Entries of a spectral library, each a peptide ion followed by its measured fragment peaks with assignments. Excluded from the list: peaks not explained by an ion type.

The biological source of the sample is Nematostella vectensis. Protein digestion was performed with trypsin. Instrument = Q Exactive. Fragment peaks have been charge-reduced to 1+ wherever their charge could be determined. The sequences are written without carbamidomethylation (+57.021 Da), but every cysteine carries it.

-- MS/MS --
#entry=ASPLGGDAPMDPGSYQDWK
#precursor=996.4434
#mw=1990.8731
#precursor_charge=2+
m/z (Th);Rel. Int.;assignment
147.113;5;y1
238.119;8;b3-H2O
256.130;5;b3
268.165;6;int(PLG)
333.191;11;y2
344.126;5;int(PMD)
440.214;21;int(PLGGD)
483.257;6;b6
511.248;9;int(PLGGDA)
580.276;6;b7-H2O
648.264;12;int(PGSYQD)
651.311;7;b8-H2O
669.320;9;b8
739.336;7;y5
980.445;100;y8
1095.477;5;y9
1323.564;52;y11
1394.607;7;y12
1833.804;20;y17
Reliability: 0.99

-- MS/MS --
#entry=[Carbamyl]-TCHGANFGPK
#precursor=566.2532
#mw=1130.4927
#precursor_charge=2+
m/z (Th);Rel. Int.;assignment
84.081;14;Imm-K-NH3
110.072;46;Imm-H
120.081;2;Imm-F
129.102;14;y1-H2O
133.043;18;Imm-C(cam)
145.061;2;b1
147.112;2;y1
226.155;8;y2-H2O
227.139;2;y2-NH3
244.165;20;y2
287.080;7;b2-H2O
298.097;4;int(CH)
301.187;17;y3
414.157;3;a3
442.149;3;b3
448.256;4;y4
485.712;7;y9-NH3++
562.298;2;y5
633.335;8;y6
690.355;66;y7
827.416;100;y8
888.335;3;b8
987.448;34;y9
1131.491;45;precursor
Reliability: 0.90